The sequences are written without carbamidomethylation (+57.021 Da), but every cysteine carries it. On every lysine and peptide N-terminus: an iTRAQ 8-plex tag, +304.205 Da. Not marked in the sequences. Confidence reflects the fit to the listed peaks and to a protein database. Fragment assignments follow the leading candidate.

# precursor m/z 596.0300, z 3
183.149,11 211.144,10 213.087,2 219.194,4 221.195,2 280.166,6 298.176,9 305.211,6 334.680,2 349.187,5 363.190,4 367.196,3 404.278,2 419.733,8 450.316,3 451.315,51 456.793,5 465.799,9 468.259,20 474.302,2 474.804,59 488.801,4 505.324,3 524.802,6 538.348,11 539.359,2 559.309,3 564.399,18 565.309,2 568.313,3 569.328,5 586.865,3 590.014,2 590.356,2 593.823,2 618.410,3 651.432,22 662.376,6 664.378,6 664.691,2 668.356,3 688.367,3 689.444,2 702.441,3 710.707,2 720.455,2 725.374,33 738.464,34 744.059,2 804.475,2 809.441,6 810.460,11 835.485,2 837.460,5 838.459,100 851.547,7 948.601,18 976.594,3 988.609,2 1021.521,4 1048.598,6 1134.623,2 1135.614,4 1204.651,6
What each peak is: y1 = 451.315, y2 = 564.399, y3 = 651.432, y4 = 738.464, y5 = 851.547, y6 = 948.601, y6^2 = 474.804, b3 = 668.356, b4 = 725.374, b5 = 838.459, b7 = 1048.598, y4-H2O = 720.455, y6-H2O^2 = 465.799, b9-H2O = 1204.651, a5 = 810.460, p-H2O^3 = 590.014, internal LP-CO = 183.149, internal LP = 211.144, internal PLS-H2O = 280.166, internal PLS = 298.176, intact tag = 305.211
Candidate: TFDGLPLSSLK, very likely, 90%
Mods: only the fixed ones
Mass error: +10.3 ppm
Share of listed intensity explained: 72%
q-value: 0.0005
Residues whose order the peaks leave open: T1-D3

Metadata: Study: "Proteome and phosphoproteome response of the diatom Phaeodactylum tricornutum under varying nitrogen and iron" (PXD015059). The sample comes from Phaeodactylum tricornutum. Peptides were generated by digestion with trypsin. Source instrument: LTQ Orbitrap Velos.